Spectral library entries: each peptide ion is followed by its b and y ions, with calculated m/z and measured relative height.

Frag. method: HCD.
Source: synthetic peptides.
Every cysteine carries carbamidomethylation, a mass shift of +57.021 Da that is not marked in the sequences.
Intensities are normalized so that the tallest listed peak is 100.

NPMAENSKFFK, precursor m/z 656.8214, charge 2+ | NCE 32
<147.113, 33> "y1"
<212.103, 34> "b2"
<294.181, 31> "y2"
<343.143, 38> "b3"
<414.181, 12> "b4"
<441.250, 28> "y3"
<450.235, 2> "y7++"
<485.753, 8> "y8++"
<551.273, 15> "y9++"
<569.345, 8> "y4"
<599.800, 94> "y10++"
<656.377, 80> "y5"
<744.298, 3> "b7"
<770.420, 28> "y6"
<872.393, 3> "b8"
<899.462, 44> "y7"
<970.499, 100> "y8"
<1019.461, 6> "b9"
<1101.540, 39> "y9"
<1166.530, 5> "b10"
<1198.593, 3> "y10"

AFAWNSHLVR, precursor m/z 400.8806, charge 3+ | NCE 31
<175.119, 82> "y1"
<219.113, 26> "b2"
<262.669, 8> "y4++"
<274.187, 14> "y2"
<290.150, 2> "b3"
<306.185, 11> "y5++"
<363.206, 14> "y6++"
<387.271, 25> "y3"
<456.246, 17> "y7++"
<491.764, 21> "y8++"
<524.330, 24> "y4"
<611.362, 44> "y5"
<725.405, 100> "y6"
<911.485, 9> "y7"
<982.522, 2> "y8"

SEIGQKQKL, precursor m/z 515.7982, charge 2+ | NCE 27
<132.102, 4> "y1"
<217.082, 100> "b2"
<260.197, 17> "y2"
<330.166, 15> "b3"
<351.219, 9> "y6++"
<387.187, 4> "b4"
<388.255, 6> "y3"
<407.761, 89> "y7++"
<450.251, 16> "b8++"
<472.282, 9> "y8++"
<643.341, 4> "b6"
<644.409, 5> "y5"
<701.430, 60> "y6"
<771.400, 17> "b7"
<814.515, 34> "y7"
<899.495, 3> "b8"

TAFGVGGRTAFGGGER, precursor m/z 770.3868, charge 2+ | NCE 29
<173.092, 31> "b2"
<175.119, 100> "y1"
<304.162, 7> "y2"
<320.160, 9> "b3"
<361.183, 9> "y3"
<377.182, 37> "b4"
<475.226, 19> "y5"
<476.250, 13> "b5"
<504.254, 9> "y10++"
<532.765, 7> "y11++"
<533.272, 6> "b6"
<582.299, 11> "y12++"
<610.810, 17> "y13++"
<622.294, 17> "y6"
<684.344, 20> "y14++"
<693.331, 22> "y7"
<719.863, 13> "y15++"
<746.394, 17> "b8"
<794.379, 41> "y8"
<847.442, 7> "b9"
<918.479, 13> "b10"
<1007.502, 6> "y10"
<1122.569, 7> "b12"
<1179.591, 7> "b13"
<1365.655, 57> "b15"

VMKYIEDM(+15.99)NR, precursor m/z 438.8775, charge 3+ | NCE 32
<175.119, 54> "y1"
<231.116, 11> "b2"
<289.162, 34> "y2"
<318.183, 1> "b5++"
<359.211, 6> "b3"
<397.179, 3> "y6++"
<436.197, 59> "y3"
<522.274, 28> "b4"
<542.758, 48> "y8++"
<551.224, 75> "y4"
<608.278, 18> "y9++"
<635.359, 6> "b5"
<680.267, 83> "y5"
<793.351, 70> "y6"
<956.414, 100> "y7"
<1084.509, 6> "y8"

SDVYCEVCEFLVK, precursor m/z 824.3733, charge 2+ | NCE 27
<147.113, 22> "y1"
<203.066, 14> "b2"
<246.181, 16> "y2"
<302.135, 74> "b3"
<359.265, 16> "y3"
<465.198, 12> "b4"
<506.334, 13> "y4"
<592.278, 16> "y9++"
<625.229, 4> "b5"
<635.376, 10> "y5"
<673.810, 30> "y10++"
<723.344, 7> "y11++"
<754.271, 5> "b6"
<795.407, 54> "y6"
<853.340, 9> "b7"
<894.475, 40> "y7"
<1023.518, 65> "y8"
<1183.549, 100> "y9"
<1289.481, 3> "b10"
<1346.612, 62> "y10"
<1445.680, 6> "y11"

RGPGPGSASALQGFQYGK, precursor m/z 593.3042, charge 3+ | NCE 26
<147.113, 5> "y1"
<204.134, 16> "y2"
<305.159, 7> "b7++"
<340.677, 4> "b8++"
<367.198, 23> "y3"
<368.204, 8> "b4"
<384.193, 12> "b9++"
<414.206, 10> "y7++"
<419.712, 21> "b10++"
<470.748, 12> "y8++"
<476.254, 24> "b11++"
<495.256, 9> "y4"
<522.278, 7> "b6"
<540.283, 10> "b12++"
<549.783, 2> "y10++"
<568.794, 12> "b13++"
<609.310, 12> "b7"
<628.817, 2> "y12++"
<642.325, 19> "y5"
<680.347, 21> "b8"
<699.346, 100> "y6"
<706.357, 5> "b15++"
<767.379, 19> "b9"
<787.889, 4> "b16++"
<827.405, 66> "y7"
<838.417, 97> "b10"
<940.489, 28> "y8"
<951.501, 23> "b11"
<1011.526, 8> "y9"
<1079.559, 3> "b12"
<1098.558, 7> "y10"

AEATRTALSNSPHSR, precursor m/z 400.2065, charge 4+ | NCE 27
<175.119, 3> "y1"
<200.109, 7> "y3++"
<201.087, 33> "b2"
<248.635, 35> "y4++"
<262.151, 10> "y2"
<292.151, 10> "y5++"
<349.172, 6> "y6++"
<392.688, 11> "y7++"
<399.210, 21> "y3"
<442.901, 9> "y12+++"
<449.230, 6> "y8++"
<466.580, 100> "y13+++"
<484.749, 1> "y9++"
<496.263, 81> "y4"
<509.594, 17> "y14+++"
<583.295, 21> "y5"
<613.323, 5> "y11++"
<630.321, 4> "b6"
<663.847, 4> "y12++"
<697.338, 16> "y6"
<784.370, 14> "y7"

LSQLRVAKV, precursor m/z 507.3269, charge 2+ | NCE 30
<118.086, 31> "y1"
<201.123, 57> "b2"
<246.181, 39> "y2"
<317.218, 8> "y3"
<329.182, 9> "b3"
<349.221, 7> "b6++"
<407.269, 31> "y7++"
<442.266, 8> "b4"
<448.787, 30> "b8++"
<450.785, 90> "y8++"
<572.388, 22> "y5"
<598.367, 17> "b5"
<685.472, 41> "y6"
<697.436, 28> "b6"
<768.473, 100> "b7"
<813.531, 49> "y7"
<896.568, 29> "b8"
<900.562, 52> "y8"

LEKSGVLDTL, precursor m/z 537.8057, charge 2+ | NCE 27
<132.102, 45> "y1"
<233.150, 100> "y2"
<243.134, 50> "b2"
<258.145, 3> "b5++"
<348.177, 12> "y3"
<364.221, 3> "b7++"
<371.229, 7> "b3"
<421.735, 35> "b8++"
<458.261, 23> "b4"
<461.261, 7> "y4"
<472.258, 50> "b9++"
<481.264, 1> "y9++"
<515.282, 5> "b5"
<560.329, 1> "y5"
<614.351, 52> "b6"
<617.350, 2> "y6"
<704.383, 6> "y7"
<727.435, 46> "b7"
<832.477, 72> "y8"
<842.462, 89> "b8"
<943.509, 44> "b9"
<961.520, 31> "y9"

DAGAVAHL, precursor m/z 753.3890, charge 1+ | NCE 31
<244.093, 13> "b3"
<269.161, 100> "y2"
<315.130, 36> "b4"
<340.198, 42> "y3"
<414.198, 24> "b5"
<439.266, 9> "y4"
<485.235, 20> "b6"
<567.325, 5> "y6"
<622.294, 32> "b7"
<638.362, 5> "y7"

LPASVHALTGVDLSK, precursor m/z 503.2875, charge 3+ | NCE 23
<211.144, 12> "b2"
<303.174, 8> "b6++"
<338.692, 16> "b7++"
<347.229, 4> "y3"
<395.235, 8> "b8++"
<581.317, 8> "b12++"
<613.841, 8> "y12++"
<618.346, 8> "y6"
<649.359, 60> "y13++"
<697.886, 100> "y14++"
<719.393, 16> "y7"
<832.477, 4> "y8"
<903.515, 4> "y9"

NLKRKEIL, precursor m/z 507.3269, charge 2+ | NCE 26
<228.134, 7> "b2"
<245.186, 7> "y2"
<385.238, 21> "b6++"
<393.763, 15> "y6++"
<441.780, 100> "b7++"
<450.305, 10> "y7++"
<640.425, 8> "b5"
<658.425, 16> "y5"
<769.468, 15> "b6"
<786.520, 32> "y6"

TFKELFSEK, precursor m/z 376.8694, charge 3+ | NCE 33
<147.113, 100> "y1"
<276.155, 21> "y2"
<363.187, 96> "y3"
<377.218, 13> "b3"
<440.742, 9> "y7++"
<506.261, 29> "b4"
<510.256, 50> "y4"
<619.345, 7> "b5"
<623.340, 17> "y5"
<752.383, 43> "y6"
<880.477, 7> "y7"